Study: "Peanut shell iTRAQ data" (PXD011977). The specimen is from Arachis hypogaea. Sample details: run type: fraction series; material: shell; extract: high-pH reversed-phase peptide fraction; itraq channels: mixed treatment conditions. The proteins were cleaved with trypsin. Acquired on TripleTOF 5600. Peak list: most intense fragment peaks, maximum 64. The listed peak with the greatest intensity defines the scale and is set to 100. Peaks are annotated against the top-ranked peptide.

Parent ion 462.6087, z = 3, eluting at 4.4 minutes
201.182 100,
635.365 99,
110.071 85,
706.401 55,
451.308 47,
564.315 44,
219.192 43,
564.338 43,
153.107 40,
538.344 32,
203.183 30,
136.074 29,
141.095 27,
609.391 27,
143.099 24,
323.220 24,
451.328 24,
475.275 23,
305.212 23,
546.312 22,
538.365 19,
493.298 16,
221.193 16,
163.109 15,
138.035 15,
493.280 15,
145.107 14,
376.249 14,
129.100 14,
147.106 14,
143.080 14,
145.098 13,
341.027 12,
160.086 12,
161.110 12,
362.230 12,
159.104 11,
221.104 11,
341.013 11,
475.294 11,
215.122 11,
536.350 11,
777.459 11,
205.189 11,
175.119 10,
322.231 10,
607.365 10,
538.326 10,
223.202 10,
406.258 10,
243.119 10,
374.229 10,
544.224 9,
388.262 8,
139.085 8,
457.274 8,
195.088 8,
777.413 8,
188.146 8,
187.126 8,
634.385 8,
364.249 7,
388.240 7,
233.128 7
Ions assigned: 305.212 whole tag, 406.258 b1, 475.275 b2-H2O, 493.298 b2, 538.344 y2, 546.312 b3-H2O, 564.338 b3, 609.391 y3, 635.365 b4, 706.401 b5
Call: (itraq8)-TSAAAAASK(itraq8) (99%)
Mass error: -6.7 ppm
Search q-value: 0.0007
Protein: Histone H2A (Ahy_A01g000403, A0A444WXG3)
Residues: 14-22
Observed mass: 1384.804 Da
Order taken from the database: S8-K9